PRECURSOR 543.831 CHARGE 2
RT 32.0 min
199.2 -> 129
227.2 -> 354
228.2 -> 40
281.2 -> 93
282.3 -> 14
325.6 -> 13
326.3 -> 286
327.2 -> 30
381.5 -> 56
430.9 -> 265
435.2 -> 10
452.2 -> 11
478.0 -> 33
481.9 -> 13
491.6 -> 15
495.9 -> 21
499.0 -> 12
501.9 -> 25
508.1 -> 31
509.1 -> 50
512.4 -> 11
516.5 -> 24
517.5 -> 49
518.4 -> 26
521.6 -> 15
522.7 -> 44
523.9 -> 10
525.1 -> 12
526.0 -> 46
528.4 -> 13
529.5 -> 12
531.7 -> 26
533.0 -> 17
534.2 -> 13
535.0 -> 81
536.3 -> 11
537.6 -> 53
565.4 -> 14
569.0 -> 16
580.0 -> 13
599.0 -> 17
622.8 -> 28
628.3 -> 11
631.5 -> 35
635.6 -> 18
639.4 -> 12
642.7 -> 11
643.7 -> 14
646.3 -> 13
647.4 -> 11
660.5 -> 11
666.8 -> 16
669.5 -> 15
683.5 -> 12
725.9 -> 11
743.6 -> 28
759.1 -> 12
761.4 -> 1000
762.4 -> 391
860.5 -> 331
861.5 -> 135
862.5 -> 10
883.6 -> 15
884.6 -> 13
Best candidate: LLVPVFVDGK (confident)
Modifications: none; Formula: C53H87N11O13; Calculated mass: 1085.6485 Da; Matched intensity: 72%; Bonds covered: 2 of 9; Neutral mass: 1085.647 Da; Residues whose order the peaks leave open: P4-K10
Assignments: 761.4 (y7), 762.4 (y7 iso1), 227.2 (b2), 860.5 (y8), 326.3 (b3), 430.9 (y8²⁺), 861.5 (y8 iso1), 199.2 (a2), 535.0 (prec-H2O²⁺), 381.5 (y7²⁺)

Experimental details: Organism(s): Eubacterium limosum. The sample: strain: ATCC 8486; material: cells; medium: defined medium with 50 mM proline betaine; treatment: growth substrate proline betaine. The protease used was trypsin. What were the spectra measured on? Orbitrap Fusion. Expect fragment mass errors of up to 0.5 m/z.